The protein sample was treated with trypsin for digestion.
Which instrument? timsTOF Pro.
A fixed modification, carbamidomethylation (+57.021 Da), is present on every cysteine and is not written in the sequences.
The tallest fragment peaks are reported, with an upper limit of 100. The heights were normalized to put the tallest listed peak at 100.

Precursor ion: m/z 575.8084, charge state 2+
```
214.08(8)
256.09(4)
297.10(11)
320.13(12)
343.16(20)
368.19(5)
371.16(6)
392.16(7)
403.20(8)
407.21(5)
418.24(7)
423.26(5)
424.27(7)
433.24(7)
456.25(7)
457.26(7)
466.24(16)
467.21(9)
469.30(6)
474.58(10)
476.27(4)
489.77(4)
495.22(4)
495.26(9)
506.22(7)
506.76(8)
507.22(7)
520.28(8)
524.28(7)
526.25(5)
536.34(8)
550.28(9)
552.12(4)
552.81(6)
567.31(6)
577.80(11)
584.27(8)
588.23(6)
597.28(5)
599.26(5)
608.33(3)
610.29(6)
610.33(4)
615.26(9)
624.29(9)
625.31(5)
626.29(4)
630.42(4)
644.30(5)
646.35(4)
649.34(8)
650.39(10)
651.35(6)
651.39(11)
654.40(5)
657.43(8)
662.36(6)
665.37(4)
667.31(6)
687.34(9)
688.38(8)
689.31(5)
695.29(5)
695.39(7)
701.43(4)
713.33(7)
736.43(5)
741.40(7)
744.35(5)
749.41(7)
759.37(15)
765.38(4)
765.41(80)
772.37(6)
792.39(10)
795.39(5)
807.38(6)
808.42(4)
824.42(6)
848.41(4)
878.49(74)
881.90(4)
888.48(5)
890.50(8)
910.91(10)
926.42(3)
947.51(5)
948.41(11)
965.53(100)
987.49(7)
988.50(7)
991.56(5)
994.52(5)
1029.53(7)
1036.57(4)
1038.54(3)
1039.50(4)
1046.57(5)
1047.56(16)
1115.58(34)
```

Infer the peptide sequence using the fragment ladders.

A neutral mass of 1149.602 Da follows from the precursor at m/z 575.8084 with charge 2+.

The y series is read from the C-terminus and starts from water plus a proton (19.018):
y? 423.26: +404.24 = a gap that this step does not resolve
y? 536.34: +113.08 = L/I
y? 650.39: +114.05 = N
y? 765.41: +115.02 = D
y? 878.49: +113.08 = L/I
y? 965.53: +87.04 = S
y? 1036.57: +71.04 = A
Last y -> MH+ (whole peptide): 114.04 = N

These steps get as far as NASLDNL<404.24>, leaving the gaps open. Each L may be isoleucine.

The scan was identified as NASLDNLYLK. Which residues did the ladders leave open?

YLK accounts for the 404.24 gap (calc. 404.242).
The whole peptide comes to 1149.603 Da, against 1149.602 measured.

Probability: 99%
Ions assigned:
mz,ion
256.09,b3-NH3
343.16,int. LDN
368.19,b4-H2O
423.26,y3
456.25,int. LDNL
506.22,int. DNLY
536.34,y4
650.39,y5
765.41,y6
878.49,y7
947.51,y8-H2O
965.53,y8
987.49,b9-NH3
1036.57,y9